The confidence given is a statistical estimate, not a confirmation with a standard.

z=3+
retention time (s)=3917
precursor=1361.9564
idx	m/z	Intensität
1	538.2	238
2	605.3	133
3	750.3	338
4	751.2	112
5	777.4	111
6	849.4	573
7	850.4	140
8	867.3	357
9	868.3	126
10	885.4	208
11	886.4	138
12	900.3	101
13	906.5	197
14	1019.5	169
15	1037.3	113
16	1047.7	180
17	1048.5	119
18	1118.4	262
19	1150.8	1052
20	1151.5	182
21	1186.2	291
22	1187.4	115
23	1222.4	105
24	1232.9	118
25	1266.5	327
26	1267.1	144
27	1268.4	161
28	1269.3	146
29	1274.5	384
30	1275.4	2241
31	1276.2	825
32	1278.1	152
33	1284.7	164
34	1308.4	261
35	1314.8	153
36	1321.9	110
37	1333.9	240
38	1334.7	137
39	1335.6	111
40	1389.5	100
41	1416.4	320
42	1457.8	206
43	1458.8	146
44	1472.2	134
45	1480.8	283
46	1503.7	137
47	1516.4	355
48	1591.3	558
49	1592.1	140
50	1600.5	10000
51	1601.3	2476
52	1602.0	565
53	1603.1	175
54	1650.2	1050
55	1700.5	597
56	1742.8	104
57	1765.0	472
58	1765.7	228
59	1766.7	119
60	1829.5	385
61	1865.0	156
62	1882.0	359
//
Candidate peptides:
- EPEAEETVPAAEESDEAPEETEEKPEIVIETAPADFR (prob. 99%)
Elemental formula: C174H267N41O72 | Calculated monoisotopic mass: 4082.8492 Da | Explained intensity: 57% | Backbone bonds with an ion: 13 of 36 | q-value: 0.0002 | Precursor neutral mass: 4082.847 Da | Order not fixed by the main ion series: E1-A4, P9-A10, E13-S14, D15-E16, P18-K24, P25-I27, V28-R37
Annotation: 538.2 -> b5-H2O; 867.3 -> b8-H2O; 868.3 -> b8-H2O 13C; 885.4 -> b8; 886.4 -> b8 13C; 1118.4 -> y10; 1150.8 -> y20++; 1186.2 -> y21++; 1308.4 -> y23++; 1416.4 -> y25++; 1457.8 -> y13; 1458.8 -> y13 13C; 1480.8 -> y26++; 1516.4 -> y27++; 1591.3 -> y29-H2O++; 1600.5 -> y29++; 1650.2 -> y30++; 1700.5 -> y31++; 1765.0 -> y32++; 1829.5 -> y33++

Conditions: The enzyme used for digestion was trypsin. Fragmentation mode: CID. Fragment tolerance: 0.5 m/z.